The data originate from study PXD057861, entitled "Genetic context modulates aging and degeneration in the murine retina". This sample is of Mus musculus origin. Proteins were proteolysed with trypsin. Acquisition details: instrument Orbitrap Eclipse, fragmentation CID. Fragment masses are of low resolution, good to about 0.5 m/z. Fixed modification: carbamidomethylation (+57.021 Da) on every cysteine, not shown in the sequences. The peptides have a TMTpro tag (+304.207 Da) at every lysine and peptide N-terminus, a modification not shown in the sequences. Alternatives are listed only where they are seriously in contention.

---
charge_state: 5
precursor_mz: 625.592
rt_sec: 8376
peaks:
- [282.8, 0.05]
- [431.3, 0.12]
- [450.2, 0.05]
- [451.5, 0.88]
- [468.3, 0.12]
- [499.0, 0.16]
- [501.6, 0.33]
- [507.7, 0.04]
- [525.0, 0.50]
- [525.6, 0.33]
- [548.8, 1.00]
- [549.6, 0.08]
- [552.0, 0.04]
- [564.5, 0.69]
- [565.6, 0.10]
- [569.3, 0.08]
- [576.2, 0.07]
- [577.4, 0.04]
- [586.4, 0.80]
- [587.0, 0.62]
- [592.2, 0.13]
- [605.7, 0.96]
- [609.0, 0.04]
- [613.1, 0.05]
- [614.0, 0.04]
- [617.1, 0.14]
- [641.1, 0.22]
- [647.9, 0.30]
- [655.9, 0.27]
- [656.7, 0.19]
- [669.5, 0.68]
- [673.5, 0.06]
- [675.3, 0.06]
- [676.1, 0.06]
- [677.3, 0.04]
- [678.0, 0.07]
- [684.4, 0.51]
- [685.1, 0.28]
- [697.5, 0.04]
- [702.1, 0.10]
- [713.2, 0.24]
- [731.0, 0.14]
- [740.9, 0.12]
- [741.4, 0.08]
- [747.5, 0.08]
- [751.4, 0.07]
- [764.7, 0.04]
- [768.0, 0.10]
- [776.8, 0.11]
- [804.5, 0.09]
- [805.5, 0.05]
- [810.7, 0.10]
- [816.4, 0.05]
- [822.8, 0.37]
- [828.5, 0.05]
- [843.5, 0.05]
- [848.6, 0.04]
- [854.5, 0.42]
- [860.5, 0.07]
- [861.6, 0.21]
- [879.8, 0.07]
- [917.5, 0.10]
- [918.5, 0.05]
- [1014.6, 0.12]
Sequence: IKPTALIGVAAIGGAFTEQILK
Confidence in the match: firm
Not ruled out: none close
Modifications: only the fixed ones; Theoretical neutral mass: 3122.9253 Da; Bonds covered: 10 of 21; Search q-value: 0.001; From protein: NADP-dependent malic enzyme (Me1, P06801); Location: 371-392; Measured neutral mass: 3122.924 Da
Explained peaks: y2^2+ (282.8), y1 (451.5), b4^2+ (525.0), y2 (564.5), y2 13C (565.6), b6^2+ (617.1), y9^2+ (655.9), b7^2+ (673.5), y10^2+ (684.4), b8^2+ (702.1), y11^2+ (740.9), y12^2+ (776.8), b11^2+ (822.8), y14^2+ (861.6), y5-NH3 (917.5), y5-NH3 13C (918.5)